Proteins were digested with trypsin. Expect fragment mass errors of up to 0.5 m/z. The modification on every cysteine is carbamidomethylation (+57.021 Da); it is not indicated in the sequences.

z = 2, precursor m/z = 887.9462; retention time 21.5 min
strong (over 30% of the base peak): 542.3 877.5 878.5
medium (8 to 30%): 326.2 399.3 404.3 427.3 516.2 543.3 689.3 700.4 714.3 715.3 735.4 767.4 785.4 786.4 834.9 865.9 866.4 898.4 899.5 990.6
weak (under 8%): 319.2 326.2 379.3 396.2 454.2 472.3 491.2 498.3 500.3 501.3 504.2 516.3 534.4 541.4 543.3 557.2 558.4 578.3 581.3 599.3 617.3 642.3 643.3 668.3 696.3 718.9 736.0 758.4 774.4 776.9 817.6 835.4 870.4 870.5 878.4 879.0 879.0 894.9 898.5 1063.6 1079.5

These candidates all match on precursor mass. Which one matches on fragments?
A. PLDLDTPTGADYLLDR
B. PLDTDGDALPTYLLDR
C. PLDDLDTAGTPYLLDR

The answer is B, PLDTDGDALPTYLLDR.

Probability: 0.99
Fragment matches:
m/z 326.2: b3
m/z 399.3: a4
m/z 427.3: b4
m/z 516.3: y4
m/z 542.3: b5
m/z 581.3: b6-H2O
m/z 599.3: b6
m/z 617.3: y11++
m/z 696.3: b7-H2O
m/z 714.3: b7
m/z 767.4: b8-H2O
m/z 785.4: b8
m/z 786.4: b8 isotope
m/z 870.5: a9
m/z 877.5: y7
m/z 878.4: y7 isotope
m/z 879.0: prec-H2O++
m/z 898.4: b9
m/z 990.6: y8